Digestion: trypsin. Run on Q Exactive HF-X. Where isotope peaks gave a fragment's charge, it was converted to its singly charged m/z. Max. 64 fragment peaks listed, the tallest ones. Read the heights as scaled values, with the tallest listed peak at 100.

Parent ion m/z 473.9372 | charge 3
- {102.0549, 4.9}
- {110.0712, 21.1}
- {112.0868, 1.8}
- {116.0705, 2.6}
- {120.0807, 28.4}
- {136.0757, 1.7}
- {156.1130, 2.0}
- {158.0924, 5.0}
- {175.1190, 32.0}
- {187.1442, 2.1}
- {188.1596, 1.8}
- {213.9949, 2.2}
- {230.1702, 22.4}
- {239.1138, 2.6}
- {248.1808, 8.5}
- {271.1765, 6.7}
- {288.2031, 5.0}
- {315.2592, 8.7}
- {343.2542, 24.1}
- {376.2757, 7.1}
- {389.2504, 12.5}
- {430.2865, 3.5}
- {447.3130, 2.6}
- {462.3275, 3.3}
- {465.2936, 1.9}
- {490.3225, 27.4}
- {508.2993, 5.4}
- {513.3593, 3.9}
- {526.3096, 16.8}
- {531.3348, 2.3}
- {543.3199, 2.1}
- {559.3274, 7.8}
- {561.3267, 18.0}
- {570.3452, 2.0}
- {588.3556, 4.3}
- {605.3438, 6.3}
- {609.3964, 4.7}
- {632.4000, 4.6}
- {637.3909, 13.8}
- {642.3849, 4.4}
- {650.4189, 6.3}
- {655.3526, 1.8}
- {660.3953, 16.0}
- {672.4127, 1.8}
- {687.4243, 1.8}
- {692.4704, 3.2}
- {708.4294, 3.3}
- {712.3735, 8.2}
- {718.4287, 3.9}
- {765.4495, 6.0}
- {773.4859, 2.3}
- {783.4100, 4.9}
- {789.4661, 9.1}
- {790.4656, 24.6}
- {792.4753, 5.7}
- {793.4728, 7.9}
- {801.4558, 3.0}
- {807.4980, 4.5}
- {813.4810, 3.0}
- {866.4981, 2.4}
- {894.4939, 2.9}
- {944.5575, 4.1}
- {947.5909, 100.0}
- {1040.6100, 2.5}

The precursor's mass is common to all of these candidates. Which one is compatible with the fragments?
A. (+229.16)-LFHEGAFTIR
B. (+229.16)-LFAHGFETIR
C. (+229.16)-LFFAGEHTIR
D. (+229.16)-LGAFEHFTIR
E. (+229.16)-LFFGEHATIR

The peptide is (+229.16)-LFFAGEHTIR (C).

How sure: confident, 99%
Marked peaks:
mz,ion
102.0549,imm E
110.0712,imm H
112.0868,imm R-NH3
120.0807,imm F
158.0924,y(1)-NH3
175.1190,y(1)
230.1702,whole tag
239.1138,HT internal
271.1765,y(2)-NH3
288.2031,y(2)
315.2592,a(1)
343.2542,b(1)
389.2504,y(3)
462.3275,a(2)
490.3225,b(2)
508.2993,y(4)-H2O
526.3096,y(4)
609.3964,a(3)
637.3909,b(3)
655.3526,y(5)
708.4294,b(4)
712.3735,y(6)
765.4495,b(5)
783.4100,y(7)
866.4981,a(6)
894.4939,b(6)